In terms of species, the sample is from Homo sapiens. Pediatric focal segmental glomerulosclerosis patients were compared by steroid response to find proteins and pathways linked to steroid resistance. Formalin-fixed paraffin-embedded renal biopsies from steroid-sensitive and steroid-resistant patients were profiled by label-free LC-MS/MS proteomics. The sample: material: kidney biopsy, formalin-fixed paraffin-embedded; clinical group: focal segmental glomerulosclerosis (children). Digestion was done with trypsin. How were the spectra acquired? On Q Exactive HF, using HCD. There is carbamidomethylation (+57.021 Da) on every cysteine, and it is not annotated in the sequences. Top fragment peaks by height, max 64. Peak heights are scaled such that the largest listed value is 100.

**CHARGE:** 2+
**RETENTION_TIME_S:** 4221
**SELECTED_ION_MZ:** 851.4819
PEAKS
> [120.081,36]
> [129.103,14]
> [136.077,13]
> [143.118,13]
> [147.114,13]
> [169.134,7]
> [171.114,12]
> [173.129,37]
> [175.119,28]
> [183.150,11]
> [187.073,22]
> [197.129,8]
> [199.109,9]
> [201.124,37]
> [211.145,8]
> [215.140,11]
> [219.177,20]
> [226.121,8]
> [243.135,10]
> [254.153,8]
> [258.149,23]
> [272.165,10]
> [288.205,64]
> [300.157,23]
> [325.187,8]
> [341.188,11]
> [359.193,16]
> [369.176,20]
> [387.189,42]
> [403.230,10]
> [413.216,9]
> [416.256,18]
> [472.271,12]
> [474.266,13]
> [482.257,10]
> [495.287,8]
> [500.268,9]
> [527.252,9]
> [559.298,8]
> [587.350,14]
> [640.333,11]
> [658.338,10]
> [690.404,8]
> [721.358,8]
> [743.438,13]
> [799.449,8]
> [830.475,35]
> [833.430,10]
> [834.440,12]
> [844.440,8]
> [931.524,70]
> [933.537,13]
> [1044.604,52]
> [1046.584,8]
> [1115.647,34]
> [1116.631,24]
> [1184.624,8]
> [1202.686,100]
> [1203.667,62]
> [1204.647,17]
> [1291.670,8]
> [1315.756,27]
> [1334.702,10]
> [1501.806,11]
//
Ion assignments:
m/z 175.119: y1
m/z 288.205: y2
m/z 403.230: y3
m/z 474.266: y4
m/z 587.350: y5
m/z 743.438: y6
m/z 830.475: y7
m/z 931.524: y8
m/z 1044.604: y9
m/z 1115.647: y10
m/z 1202.686: y11
m/z 1315.756: y12
m/z 1501.806: y14
m/z 201.124: b2
m/z 258.149: b3
m/z 387.189: b4
m/z 500.268: b5
m/z 658.338: b7
m/z 799.449: y15-NH3^2+
m/z 369.176: b4-H2O
m/z 482.257: b5-H2O
m/z 640.333: b7-H2O
m/z 173.129: a2
m/z 359.193: a4
m/z 143.118: internal-LG-CO
m/z 171.114: internal-LG
m/z 187.073: internal-GE
m/z 197.129: internal-LT-H2O
m/z 215.140: internal-LT
m/z 243.135: internal-EI
m/z 300.157: internal-LGE
Best hit: SLGEISALTSK(fo)LADLR - 0.90
Elemental formula: C73H128N20O26
Theoretical neutral mass: 1700.9309 Da
Precursor error: +10.8 ppm
Bonds covered: 14 of 15
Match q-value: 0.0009
From protein: Vinculin (VCL, P18206)
Residues: 434-449
Organism: Homo sapiens
Observed mass: 1700.949 Da
Stretches of unproven order: S1-L2